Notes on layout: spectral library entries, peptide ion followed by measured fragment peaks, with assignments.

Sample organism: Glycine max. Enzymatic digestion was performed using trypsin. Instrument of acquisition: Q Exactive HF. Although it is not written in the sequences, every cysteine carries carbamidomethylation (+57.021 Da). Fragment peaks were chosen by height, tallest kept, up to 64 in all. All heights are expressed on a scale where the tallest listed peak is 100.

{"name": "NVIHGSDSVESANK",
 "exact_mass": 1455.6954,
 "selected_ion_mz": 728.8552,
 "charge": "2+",
 "mass": [110.072, 129.102, 130.086, 147.113, 169.097, 173.128, 186.123, 195.088, 209.092, 214.100, 214.118, 223.155, 226.119, 234.124, 244.129, 244.165, 251.150, 261.155, 297.157, 327.201, 332.195, 402.199, 419.225, 436.264, 464.261, 548.266, 565.756, 615.254, 712.290, 723.339, 936.424, 993.446, 1038.468, 1130.498],
 "I": [68, 45, 15, 21, 4, 6, 100, 14, 7, 7, 95, 6, 24, 5, 16, 6, 18, 27, 5, 8, 6, 5, 18, 5, 15, 8, 16, 5, 12, 5, 8, 41, 7, 31],
 "annotation": ["immonium H", "y1-18", "y1-17", "y1", "", "", "a2", "internal-HG", "", "", "b2", "internal-IH-28", "", "", "y2-17", "", "internal-IH", "y2", "", "b3", "y3", "y4-17", "y4", "a4", "b4", "y5", "y11(2+)", "", "", "b7", "y9", "y10", "", "y11"]}
Confidence: near certain, 99%